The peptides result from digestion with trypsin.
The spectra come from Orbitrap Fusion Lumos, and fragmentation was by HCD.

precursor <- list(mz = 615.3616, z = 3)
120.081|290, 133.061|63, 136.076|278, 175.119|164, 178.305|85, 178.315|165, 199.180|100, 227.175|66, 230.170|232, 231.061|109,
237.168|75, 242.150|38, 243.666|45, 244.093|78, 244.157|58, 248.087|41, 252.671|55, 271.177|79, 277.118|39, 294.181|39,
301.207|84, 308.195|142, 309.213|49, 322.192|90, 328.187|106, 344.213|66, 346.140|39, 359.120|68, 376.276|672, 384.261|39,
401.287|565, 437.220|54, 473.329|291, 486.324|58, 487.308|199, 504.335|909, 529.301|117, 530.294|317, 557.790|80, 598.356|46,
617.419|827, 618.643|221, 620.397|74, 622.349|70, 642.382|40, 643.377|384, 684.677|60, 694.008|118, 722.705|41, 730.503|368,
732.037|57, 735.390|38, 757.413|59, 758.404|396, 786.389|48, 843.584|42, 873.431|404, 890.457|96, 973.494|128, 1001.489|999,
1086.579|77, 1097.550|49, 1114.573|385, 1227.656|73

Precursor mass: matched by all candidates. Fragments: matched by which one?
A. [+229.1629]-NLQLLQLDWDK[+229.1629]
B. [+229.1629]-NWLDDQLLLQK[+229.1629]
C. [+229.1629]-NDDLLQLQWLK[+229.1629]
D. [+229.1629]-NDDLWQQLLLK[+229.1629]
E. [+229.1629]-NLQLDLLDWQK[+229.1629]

Final answer: B, [+229.1629]-NWLDDQLLLQK[+229.1629]. b and y ions with a match: 2 for A, 16 for B, 2 for C, 6 for D and 4 for E.

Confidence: 0.99
Peaks accounted for:
y1: 376.28
y2: 504.34
y2^2: 252.67
y3: 617.42
y3^2: 309.21
y4: 730.50
y5: 843.58
y6^2: 486.32
b1: 344.21
b2: 530.29
b3: 643.38
b4: 758.40
b5: 873.43
b6: 1001.49
b7: 1114.57
b8: 1227.66
y2-NH3: 487.31
y2-NH3^2: 244.16
b7-NH3: 1097.55
a6: 973.49
a7: 1086.58
internal LL-CO: 199.18
internal LL: 227.18
internal DD: 231.06
internal QL: 242.15
internal DQ: 244.09
internal DDQ: 359.12
tag ion: 230.17